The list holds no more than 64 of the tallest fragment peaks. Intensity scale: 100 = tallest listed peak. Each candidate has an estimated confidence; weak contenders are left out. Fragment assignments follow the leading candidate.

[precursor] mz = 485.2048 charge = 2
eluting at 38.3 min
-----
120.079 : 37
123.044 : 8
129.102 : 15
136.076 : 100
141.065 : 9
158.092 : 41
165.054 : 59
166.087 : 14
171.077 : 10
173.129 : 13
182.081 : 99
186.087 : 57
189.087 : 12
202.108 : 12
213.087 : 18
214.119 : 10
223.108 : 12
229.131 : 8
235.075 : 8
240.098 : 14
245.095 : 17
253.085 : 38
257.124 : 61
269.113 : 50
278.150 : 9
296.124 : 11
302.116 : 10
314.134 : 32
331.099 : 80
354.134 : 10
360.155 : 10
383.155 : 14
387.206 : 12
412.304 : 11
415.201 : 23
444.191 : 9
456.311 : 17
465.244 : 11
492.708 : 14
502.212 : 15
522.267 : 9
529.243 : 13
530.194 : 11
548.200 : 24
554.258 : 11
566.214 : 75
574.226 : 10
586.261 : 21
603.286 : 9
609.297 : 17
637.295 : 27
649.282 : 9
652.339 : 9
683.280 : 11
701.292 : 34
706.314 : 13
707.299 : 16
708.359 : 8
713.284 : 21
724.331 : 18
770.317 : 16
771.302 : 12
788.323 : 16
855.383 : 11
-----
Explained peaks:
- 136.076: Y immonium
- 182.081: y(1)
- 245.095: b(2)
- 269.113: y(2)
- 302.116: b(3)
- 387.206: a(4)
- 415.201: b(4)
- 465.244: b(5)-CH4SO
- 522.267: b(6)-CH4SO
- 529.243: b(5)
- 554.258: int. PGLNGD
- 586.261: b(6)
- 637.295: b(7)-CH4SO
- 683.280: b(7)-H2O
- 701.292: b(7)
- 707.299: y(7)-H2O
- 770.317: b(8)-H2O
- 771.302: b(8)-NH3
- 788.323: b(8)
Call: M[Oxidation]PGLNGDSY
Probability correct: 0.95
PTMs: oxidation on M1
Explained intensity: 35%
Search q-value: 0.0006
From protein: Pre-B-cell leukemia transcription factor 2 (PBX2, P40425)
Residues: 359-367
Observed mass: 968.395 Da
Likely co-fragmented peptide: NAAFPDTSM[Oxidation] (2+), giving b(2) 186.087, y(2) 253.085, b(3) 257.124, y(3) 354.134, y(5) 566.214, y(6) 713.284

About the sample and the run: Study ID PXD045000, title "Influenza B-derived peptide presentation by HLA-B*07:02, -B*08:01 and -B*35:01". Origin (species): Homo sapiens. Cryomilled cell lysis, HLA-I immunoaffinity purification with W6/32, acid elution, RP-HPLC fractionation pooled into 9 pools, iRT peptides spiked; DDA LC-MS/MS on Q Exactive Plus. Conditions of this sample: strain: C1R.B*35:01; material: B-lymphoblastoid cells; genotype: transfected with HLA-B*35:01; treatment: uninfected; extract: HLA class I peptides immunopurified with W6/32 antibody; fraction: pool 5. Take into account that no protease digestion was applied to these peptides.